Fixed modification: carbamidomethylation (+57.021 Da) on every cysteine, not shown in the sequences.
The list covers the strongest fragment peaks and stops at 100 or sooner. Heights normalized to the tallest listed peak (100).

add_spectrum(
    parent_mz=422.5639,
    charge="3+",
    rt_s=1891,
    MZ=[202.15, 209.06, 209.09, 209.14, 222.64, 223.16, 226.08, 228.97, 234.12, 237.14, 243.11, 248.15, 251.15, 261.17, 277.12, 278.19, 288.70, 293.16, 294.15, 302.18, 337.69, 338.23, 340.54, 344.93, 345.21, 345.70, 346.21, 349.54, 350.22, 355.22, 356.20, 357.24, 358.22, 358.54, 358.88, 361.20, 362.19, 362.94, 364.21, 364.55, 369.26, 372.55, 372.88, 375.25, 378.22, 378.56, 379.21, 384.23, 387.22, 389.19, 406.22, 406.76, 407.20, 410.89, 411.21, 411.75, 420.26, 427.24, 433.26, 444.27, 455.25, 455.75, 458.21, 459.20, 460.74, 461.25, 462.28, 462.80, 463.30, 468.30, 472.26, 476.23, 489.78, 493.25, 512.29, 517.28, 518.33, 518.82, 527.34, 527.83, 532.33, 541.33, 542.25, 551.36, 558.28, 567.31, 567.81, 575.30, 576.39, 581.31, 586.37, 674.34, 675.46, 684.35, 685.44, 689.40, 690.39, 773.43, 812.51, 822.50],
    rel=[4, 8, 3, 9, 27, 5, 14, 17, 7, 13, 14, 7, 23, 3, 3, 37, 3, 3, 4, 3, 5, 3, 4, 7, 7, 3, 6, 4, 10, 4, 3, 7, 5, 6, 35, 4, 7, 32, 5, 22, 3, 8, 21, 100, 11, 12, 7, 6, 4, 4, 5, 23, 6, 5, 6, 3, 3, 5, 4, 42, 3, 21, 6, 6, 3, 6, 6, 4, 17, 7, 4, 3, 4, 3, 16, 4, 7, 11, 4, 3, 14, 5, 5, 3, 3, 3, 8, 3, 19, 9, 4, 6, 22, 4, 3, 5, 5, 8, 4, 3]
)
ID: NQIHVK[Label:2H(4)]S[Phospho]PPR[Label:13C(6)] (confidence 99%)
Elemental formula: C45[13C]6H83[2H]4N18O17P
Monoisotopic mass: 1264.6687 Da
Explained intensity: 53%
Backbone bonds with an ion: 7 of 9
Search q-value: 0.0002
Source protein: COP9 signalosome complex subunit 1 (GPS1, Q13098)
Residues: 462-471
Taxon: Homo sapiens
Ion assignments: 278.19 (y2 +PR[Label:13C(6)]), 375.25 (y3 +P), 542.25 (y4 +S[Phospho]), 337.69 (y5(2+) +K[Label:2H(4)]), 773.43 (y6 +V), 387.22 (y6(2+)), 455.75 (y7(2+) +H), 512.29 (y8(2+) +I), 243.11 (b2 +NQ), 356.20 (b3 +I), 493.25 (b4 +H), 261.17 (y2-NH3), 357.24 (y3-H2O), 358.22 (y3-NH3), 444.27 (y4-H3PO4), 222.64 (y4-H3PO4(2+)), 576.39 (y5-H3PO4), 288.70 (y5-H3PO4(2+)), 675.46 (y6-H3PO4), 338.23 (y6-H3PO4(2+)), 812.51 (y7-H3PO4), 406.76 (y7-H3PO4(2+)), 463.30 (y8-H3PO4(2+)), 527.34 (y9-H3PO4(2+)), 567.31 (y9-H2O(2+)), 567.81 (y9-NH3(2+)), 226.08 (b2-NH3), 476.23 (b4-NH3), 575.30 (b5-NH3), 209.14 (internal HV-CO), 223.16 (internal IH-CO), 237.14 (internal HV), 251.15 (internal IH), 350.22 (internal IHV), 369.26 (internal HVK[Label:2H(4)]), 379.21 (internal QIH)

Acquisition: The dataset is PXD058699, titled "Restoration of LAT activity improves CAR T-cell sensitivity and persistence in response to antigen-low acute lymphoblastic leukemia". The specimen is from Homo sapiens. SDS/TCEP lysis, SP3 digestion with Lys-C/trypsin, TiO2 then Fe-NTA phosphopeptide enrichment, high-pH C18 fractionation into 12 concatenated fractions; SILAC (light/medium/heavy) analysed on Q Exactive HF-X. Recorded for this sample: strain: Jurkat (CD22BBz CAR clone) co-incubated with NALM6; material: cells; time: 15 min co-incubation; extract: phosphopeptides (TiO2 and Fe-NTA enrichment); fraction: high pH fraction 11. The peptides come from proteins digested with trypsin. For these measurements the instrument was Q Exactive HF-X and fragmentation was done by HCD.